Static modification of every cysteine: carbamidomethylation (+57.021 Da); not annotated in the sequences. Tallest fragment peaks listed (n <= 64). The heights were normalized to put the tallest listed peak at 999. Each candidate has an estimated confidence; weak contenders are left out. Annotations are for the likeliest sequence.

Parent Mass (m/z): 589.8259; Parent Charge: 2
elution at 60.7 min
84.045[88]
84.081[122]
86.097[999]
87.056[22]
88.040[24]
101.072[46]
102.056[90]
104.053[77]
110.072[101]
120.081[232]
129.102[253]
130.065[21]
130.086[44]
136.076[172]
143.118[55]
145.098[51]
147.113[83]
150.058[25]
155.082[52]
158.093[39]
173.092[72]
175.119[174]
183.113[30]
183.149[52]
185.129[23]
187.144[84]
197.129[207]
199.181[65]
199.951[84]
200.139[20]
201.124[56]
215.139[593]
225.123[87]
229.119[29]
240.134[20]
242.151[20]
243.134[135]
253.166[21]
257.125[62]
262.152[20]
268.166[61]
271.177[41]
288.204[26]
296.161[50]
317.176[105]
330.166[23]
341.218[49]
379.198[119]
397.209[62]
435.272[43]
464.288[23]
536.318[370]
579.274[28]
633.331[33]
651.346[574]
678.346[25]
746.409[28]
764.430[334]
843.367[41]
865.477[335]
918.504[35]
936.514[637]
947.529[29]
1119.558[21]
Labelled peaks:
y1 +R	175.119
y2 +L	288.204
y3 +F	435.272
y4 +T	536.318
y5 +N[Deamidated]	651.346
y6 +I	764.430
y7 +T	865.477
y8 +A	936.514
b2 +EI	243.134
y1-NH3	158.093
y2-NH3	271.177
y5-H2O	633.331
y8-H2O	918.504
b2-H2O	225.123
b3-H2O	296.161
b4-H2O	397.209
a1	102.056
a2	215.139
internal AT-CO	145.098
internal AT-H2O	155.082
internal AT	173.092
internal IA	185.129
internal IN[Deamidated]-CO	201.124
internal IN[Deamidated]	229.119
internal TIN[Deamidated]	330.166
imm(E-H2O)	84.045
imm(L/I)	86.097
imm(F)	120.081
First choice: EIATIN[Deamidated]TFLR
How sure: 0.99
Monoisotopic mass: 1177.6343 Da; Precursor mass error: +2.5 ppm; Matched intensity: 70%; Backbone bonds with an ion: 8 of 9; Protein: Large ribosomal subunit protein uL29 (rpmC, A0A0B7GXN8); Residues: 49-58; Order not shown by the fragments: E1-I2

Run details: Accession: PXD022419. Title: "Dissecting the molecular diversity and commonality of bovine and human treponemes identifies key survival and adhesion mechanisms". The peptides come from proteins digested with trypsin. The experiment used Q Exactive as its mass spectrometer.